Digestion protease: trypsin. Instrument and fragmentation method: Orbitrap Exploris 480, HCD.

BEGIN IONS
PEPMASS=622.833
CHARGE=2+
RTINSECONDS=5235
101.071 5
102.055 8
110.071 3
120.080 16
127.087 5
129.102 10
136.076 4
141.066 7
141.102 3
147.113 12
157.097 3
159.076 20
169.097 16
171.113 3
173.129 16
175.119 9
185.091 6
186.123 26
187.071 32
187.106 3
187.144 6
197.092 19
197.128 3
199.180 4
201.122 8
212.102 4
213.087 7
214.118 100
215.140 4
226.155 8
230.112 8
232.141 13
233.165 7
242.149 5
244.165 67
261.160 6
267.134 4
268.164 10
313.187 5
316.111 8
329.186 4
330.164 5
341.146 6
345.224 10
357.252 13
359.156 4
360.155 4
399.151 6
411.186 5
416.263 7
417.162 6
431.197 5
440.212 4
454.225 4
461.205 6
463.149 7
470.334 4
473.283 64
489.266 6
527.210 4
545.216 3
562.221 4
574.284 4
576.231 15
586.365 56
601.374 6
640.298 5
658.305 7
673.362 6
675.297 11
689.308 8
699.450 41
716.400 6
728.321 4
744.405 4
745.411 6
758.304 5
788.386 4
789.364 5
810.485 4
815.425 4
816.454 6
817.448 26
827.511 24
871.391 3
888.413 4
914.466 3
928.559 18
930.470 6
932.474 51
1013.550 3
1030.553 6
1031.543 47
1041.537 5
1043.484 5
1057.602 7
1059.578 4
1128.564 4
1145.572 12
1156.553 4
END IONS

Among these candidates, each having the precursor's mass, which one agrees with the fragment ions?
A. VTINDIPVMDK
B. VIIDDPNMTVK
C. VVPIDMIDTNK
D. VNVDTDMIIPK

Option D.

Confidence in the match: confident, 99%
What each peak is: 129.10 [y1-H2O+], 147.11 [y1+], 186.12 [a2+], 197.09 [b2-NH3+], 214.12 [b2+], 226.16 [y2-H2O+], 244.17 [y2+], 313.19 [b3+], 357.25 [y3+], 411.19 [b4-NH3+], 461.21 [int(TDMI)], 463.15 [int(DTDM)], 470.33 [y4+], 601.37 [y5+], 716.40 [y6+], 758.30 [b7-NH3+], 817.45 [y7+], 871.39 [b8-NH3+], 888.41 [b8+], 914.47 [y8-H2O+], 932.47 [y8+], 1031.54 [y9+], 1128.56 [y10-NH3+]